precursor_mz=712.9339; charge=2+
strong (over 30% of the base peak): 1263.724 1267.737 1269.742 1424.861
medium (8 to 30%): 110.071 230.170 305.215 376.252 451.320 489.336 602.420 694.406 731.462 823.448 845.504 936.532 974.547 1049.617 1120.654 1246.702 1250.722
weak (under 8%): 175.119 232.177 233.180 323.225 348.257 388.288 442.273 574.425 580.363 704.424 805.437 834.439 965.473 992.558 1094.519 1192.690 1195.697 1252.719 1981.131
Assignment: (+304.21)-ALLENEK(+304.21) [99%]
Modifications: a TMTpro tag on the N-terminus and a TMTpro tag on K7
Error: +0.1 ppm
Intensity explained: 53%
Backbone bonds with an ion: 6 of 6
Measured neutral mass: 1423.853 Da
Order taken from the database: none
Ion assignments: 451.320 is y1; 580.363 is y2; 694.406 is y3; 823.448 is y4; 936.532 is y5; 1049.617 is y6; 376.252 is b1; 489.336 is b2; 602.420 is b3; 731.462 is b4; 845.504 is b5; 974.547 is b6; 805.437 is y4-H2O; 348.257 is a1; 574.425 is a3; 704.424 is precursor-NH3(2+); 1424.861 is precursor; 305.215 is cleaved tag

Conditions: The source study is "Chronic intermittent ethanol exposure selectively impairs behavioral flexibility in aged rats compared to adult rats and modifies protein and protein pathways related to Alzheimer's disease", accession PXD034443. Species: Rattus norvegicus. Sample conditions: material: hippocampus; time: young adult (8 weeks old at start); tmt mix: ethanol gavage and water gavage rats; fraction: 2. Enzyme used for proteolysis: trypsin. Measured on Q Exactive HF.